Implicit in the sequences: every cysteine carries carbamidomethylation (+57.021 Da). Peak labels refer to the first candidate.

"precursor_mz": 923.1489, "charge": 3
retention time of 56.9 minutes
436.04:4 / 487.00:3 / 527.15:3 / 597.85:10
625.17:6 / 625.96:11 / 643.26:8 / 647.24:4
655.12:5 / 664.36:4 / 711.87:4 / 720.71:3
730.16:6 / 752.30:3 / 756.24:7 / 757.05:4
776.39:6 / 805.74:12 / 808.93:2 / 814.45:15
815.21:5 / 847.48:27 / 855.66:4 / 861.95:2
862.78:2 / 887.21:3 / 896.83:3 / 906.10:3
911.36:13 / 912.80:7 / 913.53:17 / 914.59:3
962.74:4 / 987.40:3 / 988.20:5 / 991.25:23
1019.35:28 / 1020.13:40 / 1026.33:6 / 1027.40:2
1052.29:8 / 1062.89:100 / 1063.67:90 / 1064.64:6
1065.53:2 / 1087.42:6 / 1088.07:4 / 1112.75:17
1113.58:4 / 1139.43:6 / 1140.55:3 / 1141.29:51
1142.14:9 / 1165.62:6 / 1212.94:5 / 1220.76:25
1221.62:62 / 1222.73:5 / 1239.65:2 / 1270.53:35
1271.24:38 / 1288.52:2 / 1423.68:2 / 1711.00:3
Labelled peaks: y21(2+) (1062.89); y23(2+) (1141.29); y25(2+) (1270.53); y20(2+) (1019.35); y25(3+) (847.48); y11-H2O or y24(2+) (1220.76); y19(2+) (991.25); y22(2+) (1112.75); y8 (913.53); y24(3+) (814.45); b17-H2O(2+) (805.74); b6 (643.26); y9 (1026.33); y10 (1139.43); b6-H2O (625.17); y7 (776.39); y13(2+) (711.87); y18(2+) (962.74); b14-H2O(2+) (664.36); y6 (647.24); y16(2+) (855.66); y8 iso1 (914.59); b5-NH3 (527.15); y10 iso1 (1140.55); b4 (487.00); y9 iso1 (1027.40)
Candidate peptides:
#1 QVVCGVSGGVDSTVLAVLLHEAGVNMR, probability 99%
Modifications: only the fixed ones
Calculated mass: 2766.4157 Da
Backbone bonds with an ion: 15 of 26
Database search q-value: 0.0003
Protein match: GMP synthase (glutamine-hydrolyzing) (Amuc_0738, B2UQ39)
Position in protein: 214-240
Protein's organism: Akkermansia muciniphila
Precursor neutral mass: 2766.425 Da
Stretches of unproven order: Q1-V2, V10-D11, S12-V14, L15-V17, A22-R27

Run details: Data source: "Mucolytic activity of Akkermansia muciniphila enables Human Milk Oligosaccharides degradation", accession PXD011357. In terms of species, the sample is from Akkermansia muciniphila ATCC BAA-835. The sample: strain: Muc T (ATCC BAA-835); material: cells; genotype: wild type; medium: basal medium with 0.5% purified mucin; time: 15 h. The proteins had been digested by trypsin. Run on LTQ Orbitrap, fragmented with CID. Fragments were measured at unit resolution, so match them within 0.5 m/z.